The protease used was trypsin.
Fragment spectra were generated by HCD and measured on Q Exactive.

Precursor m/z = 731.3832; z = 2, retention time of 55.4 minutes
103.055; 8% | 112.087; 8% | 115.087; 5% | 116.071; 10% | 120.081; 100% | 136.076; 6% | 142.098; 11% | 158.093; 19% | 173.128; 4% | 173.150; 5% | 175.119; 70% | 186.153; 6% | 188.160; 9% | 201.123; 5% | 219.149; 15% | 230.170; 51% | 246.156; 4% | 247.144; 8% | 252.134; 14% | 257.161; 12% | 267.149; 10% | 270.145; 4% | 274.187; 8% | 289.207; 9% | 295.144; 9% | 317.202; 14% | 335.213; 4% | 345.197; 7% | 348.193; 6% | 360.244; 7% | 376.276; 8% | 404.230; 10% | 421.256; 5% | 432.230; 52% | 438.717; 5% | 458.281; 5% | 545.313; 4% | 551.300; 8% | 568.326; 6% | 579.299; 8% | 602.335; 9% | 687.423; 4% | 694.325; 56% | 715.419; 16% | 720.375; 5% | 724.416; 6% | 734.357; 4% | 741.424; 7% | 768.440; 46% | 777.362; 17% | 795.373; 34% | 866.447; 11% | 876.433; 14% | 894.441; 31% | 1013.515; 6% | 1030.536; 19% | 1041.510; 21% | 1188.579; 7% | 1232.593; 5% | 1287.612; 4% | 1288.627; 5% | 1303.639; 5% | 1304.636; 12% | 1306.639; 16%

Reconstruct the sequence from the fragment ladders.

Precursor (2+) at m/z 731.3832: neutral mass 1460.752 Da.

y series, C-terminal end first, starting from the mass of water plus a proton (19.018):
y1 175.119: +156.101 = R
y2 274.187: +99.068 = V
y3 421.256: +147.069 = F
y4 568.326: +147.070 = F
y6 768.440: +200.114 = tentatively L/I + S, or T + V, order unknown
y8 1030.536: +262.096 = tentatively D + F, or M + M, order unknown
Final y -> MH+: 431.22 = tentatively A + M, or D + S, after taking off the terminal +229.16, order unknown

From the N-terminus, the b series, with one proton (1.007) as its origin:
b1 317.202: +316.195 = S with the terminal +229.16
b2 432.230: +115.028 = D
b3 579.299: +147.069 = F
b4 694.325: +115.026 = D
b5 795.373: +101.048 = T
b6 894.441: +99.068 = V
b7 1041.510: +147.069 = F
b8 1188.579: +147.069 = F
Interval from the last b ion to the full peptide (MH+ less H2O): 255.17 = tentatively R + V, order unknown

The peptide comes out as (tmt)-SDFDTVFFVR, calculated mass 1460.750 Da.

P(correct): 0.99
Labelled peaks:
ion	m/z
immonium R-NH3	112.09
immonium F	120.08
y1-NH3	158.09
int. TV-CO	173.13
y1	175.12
int. TV	201.12
int. VF-CO	219.15
whole tag	230.17
int. VF	247.14
y2-NH3	257.16
int. FF-CO	267.15
y2	274.19
a1	289.21
int. FF	295.14
b1	317.20
int. TVF	348.19
a2	404.23
y3	421.26
b2	432.23
a3	551.30
y4	568.33
b3	579.30
b4	694.33
y6	768.44
b5-H2O	777.36
b5	795.37
y7-NH3	866.45
b6-H2O	876.43
b6	894.44
y8-NH3	1013.52
y8	1030.54
b7	1041.51
b8	1188.58